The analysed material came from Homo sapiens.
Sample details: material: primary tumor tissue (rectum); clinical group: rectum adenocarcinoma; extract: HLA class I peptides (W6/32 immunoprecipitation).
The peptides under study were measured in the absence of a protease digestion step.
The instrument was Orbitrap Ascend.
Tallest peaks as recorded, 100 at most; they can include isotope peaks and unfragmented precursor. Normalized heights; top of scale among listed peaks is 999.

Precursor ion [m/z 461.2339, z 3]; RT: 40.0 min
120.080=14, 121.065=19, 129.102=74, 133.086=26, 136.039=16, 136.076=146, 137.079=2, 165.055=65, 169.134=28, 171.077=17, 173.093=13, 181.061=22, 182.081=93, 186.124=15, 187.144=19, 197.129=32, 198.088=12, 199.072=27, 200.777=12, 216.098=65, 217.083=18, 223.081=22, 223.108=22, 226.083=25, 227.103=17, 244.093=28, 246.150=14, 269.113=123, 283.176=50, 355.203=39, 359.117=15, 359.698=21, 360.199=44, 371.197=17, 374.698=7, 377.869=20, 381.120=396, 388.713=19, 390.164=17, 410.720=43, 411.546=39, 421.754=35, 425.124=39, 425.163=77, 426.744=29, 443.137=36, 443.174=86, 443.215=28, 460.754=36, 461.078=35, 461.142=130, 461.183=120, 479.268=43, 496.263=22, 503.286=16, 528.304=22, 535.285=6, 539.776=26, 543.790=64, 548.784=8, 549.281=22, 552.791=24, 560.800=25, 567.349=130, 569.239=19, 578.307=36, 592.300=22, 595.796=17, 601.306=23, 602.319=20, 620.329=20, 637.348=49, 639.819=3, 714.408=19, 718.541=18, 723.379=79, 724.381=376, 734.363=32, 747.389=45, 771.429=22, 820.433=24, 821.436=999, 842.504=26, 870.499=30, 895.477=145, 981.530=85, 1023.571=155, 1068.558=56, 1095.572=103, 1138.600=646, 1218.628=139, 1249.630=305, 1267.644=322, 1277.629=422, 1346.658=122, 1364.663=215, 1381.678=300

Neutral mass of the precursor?
Neutral mass: 1380.680 Da; formula: (m/z − 1.00728) × 3.

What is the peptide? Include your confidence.
NEDKWRGKVSY 99%

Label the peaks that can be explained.
136.076 [immonium Y], 137.079 [immonium Y M+1], 182.081 [y1], 216.098 [a2], 226.083 [b2-18], 244.093 [b2], 269.113 [y2], 355.203 [y6^2], 359.117 [b3], 503.286 [y8-18^2], 528.304 [int. KWRG], 535.285 [y5-18], 548.784 [b9-17^2], 560.800 [y9-18^2], 592.300 [b10-17^2], 895.477 [y7], 1023.571 [y8], 1095.572 [b9-18], 1138.600 [y9], 1249.630 [y10-18], 1267.644 [y10], 1381.678 [precursor]

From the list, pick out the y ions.
y1, y2, y6, y7, y8, y9 and y10.

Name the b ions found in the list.
b2 and b3.

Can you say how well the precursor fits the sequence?
The calculated m/z equals 461.2335; accordingly, the error equals +0.9 ppm.

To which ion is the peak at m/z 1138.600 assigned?
m/z 1138.600 is identified as y9, representing the last 9 residues (DKWRGKVSY), charge 1+.